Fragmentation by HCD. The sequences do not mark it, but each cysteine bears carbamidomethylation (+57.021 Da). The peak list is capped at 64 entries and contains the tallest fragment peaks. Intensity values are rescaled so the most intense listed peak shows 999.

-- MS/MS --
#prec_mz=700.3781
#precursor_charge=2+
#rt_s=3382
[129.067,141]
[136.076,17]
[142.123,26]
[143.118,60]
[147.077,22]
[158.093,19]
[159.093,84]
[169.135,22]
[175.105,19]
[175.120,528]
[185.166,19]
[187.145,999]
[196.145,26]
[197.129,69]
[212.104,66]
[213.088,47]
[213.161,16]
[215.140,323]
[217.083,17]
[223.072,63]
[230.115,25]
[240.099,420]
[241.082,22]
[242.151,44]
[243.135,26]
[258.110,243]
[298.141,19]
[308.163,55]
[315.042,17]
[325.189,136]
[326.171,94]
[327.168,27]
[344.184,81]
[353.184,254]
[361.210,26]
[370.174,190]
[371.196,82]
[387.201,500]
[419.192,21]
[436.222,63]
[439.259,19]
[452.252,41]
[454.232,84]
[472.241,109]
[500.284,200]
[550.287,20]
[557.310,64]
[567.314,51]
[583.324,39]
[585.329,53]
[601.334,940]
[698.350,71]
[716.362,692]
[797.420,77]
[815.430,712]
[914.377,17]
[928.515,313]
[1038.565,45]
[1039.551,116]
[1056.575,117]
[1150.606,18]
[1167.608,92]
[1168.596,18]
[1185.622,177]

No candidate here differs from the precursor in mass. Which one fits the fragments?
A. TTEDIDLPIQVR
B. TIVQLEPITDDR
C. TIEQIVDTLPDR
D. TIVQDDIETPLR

C
The counts of b and y ions that match are 1 for A, 4 for B, 13 for C and 3 for D.

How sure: confident, 99%
Assigned peaks:
* 158.09 = y1-NH3
* 175.12 = y1
* 185.17 = int. IV-CO
* 187.15 = a2
* 197.13 = b2-H2O
* 213.09 = int. PD
* 213.16 = int. IV
* 215.14 = b2
* 217.08 = int. DT
* 230.12 = int. EQ-CO
* 240.10 = int. EQ-H2O
* 242.15 = int. QI
* 243.14 = int. IE
* 258.11 = int. EQ
* 326.17 = b3-H2O
* 344.18 = b3
* 353.18 = int. IEQ-H2O
* 370.17 = y3-NH3
* 371.20 = int. IEQ
* 387.20 = y3
* 454.23 = b4-H2O
* 472.24 = b4
* 500.28 = y4
* 567.31 = b5-H2O
* 583.32 = y5-H2O
* 585.33 = b5
* 601.33 = y5
* 698.35 = y6-H2O
* 716.36 = y6
* 797.42 = y7-H2O
* 815.43 = y7
* 928.52 = y8
* 1038.57 = y9-H2O
* 1039.55 = y9-NH3
* 1056.58 = y9
* 1167.61 = y10-H2O
* 1168.60 = y10-NH3
* 1185.62 = y10